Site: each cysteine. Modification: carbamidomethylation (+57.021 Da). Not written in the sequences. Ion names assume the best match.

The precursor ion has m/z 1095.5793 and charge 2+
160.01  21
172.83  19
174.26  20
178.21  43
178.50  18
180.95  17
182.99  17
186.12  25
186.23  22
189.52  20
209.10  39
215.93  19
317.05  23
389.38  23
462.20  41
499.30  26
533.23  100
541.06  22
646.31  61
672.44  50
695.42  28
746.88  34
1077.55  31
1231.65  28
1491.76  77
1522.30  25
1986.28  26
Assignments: y(4) at 499.30; y(6) +PV at 695.42; y(11) at 1231.65; y(13) +PY at 1491.76; y(10)-NH3 at 1077.55; a(2) at 186.12
Best candidate: NVLTTGIPYHGNEVPVPLNR (60%)
Neutral mass: 2189.144 Da

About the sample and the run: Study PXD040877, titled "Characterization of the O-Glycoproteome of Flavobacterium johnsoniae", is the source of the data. Species sampled: Flavobacterium johnsoniae UW101. Conditions of this sample: strain: UW101; material: soluble fraction; extract: SDS-PAGE gel bands, trypsin digest. The proteins were cleaved with trypsin. Acquired on Orbitrap Fusion Lumos.